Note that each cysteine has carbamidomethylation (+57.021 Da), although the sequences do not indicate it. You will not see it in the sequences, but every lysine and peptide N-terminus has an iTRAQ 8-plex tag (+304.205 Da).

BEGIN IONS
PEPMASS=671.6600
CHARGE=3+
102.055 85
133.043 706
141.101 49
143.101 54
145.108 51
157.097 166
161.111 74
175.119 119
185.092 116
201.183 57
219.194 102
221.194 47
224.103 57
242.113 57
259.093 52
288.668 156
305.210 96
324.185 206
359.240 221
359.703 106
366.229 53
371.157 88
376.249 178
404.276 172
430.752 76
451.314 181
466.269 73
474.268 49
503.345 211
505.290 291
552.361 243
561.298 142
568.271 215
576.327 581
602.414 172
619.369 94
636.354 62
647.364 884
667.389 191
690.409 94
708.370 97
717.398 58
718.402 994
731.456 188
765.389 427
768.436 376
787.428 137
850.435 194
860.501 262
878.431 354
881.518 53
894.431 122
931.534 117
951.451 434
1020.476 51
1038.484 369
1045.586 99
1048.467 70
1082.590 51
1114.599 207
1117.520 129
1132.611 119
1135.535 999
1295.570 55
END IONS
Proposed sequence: AEAAACPSGEGFSDLAR
Probability correct: 99%
Mods: only the fixed ones
Calculated mass: 2011.9576 Da
Backbone bonds with an ion: 15 of 16
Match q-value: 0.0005
Protein match: Cell surface protein (PHATRDRAFT_52498, B7G9B2)
Residues: 89-105
Residues whose order the peaks leave open: L15-A16
Peak assignments:
102.055	imm. E
133.043	imm. C(cam)
157.097	PS-CO internal
175.119	y1
185.092	PS internal
224.103	PSG-H2O internal
242.113	PSG internal
305.210	whole tag
359.240	y3
371.157	PSGE internal
376.249	b1
474.268	y4
505.290	b2
561.298	y5
568.271	y11 2+
576.327	b3
619.369	a4
647.364	b4
690.409	a5
708.370	y6
718.402	b5
765.389	y7
850.435	a6
878.431	b6
894.431	y8
951.451	y9
1020.476	y10-H2O
1038.484	y10
1117.520	y11-H2O
1135.535	y11
1295.570	y12

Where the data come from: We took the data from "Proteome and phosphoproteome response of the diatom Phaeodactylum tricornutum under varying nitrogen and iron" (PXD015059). The sample was obtained from Phaeodactylum tricornutum. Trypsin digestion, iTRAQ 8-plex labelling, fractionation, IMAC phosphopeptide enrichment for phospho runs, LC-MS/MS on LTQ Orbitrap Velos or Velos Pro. Recorded for this sample: material: cells. Protein cleavage by trypsin. The instrument used was LTQ Orbitrap Velos.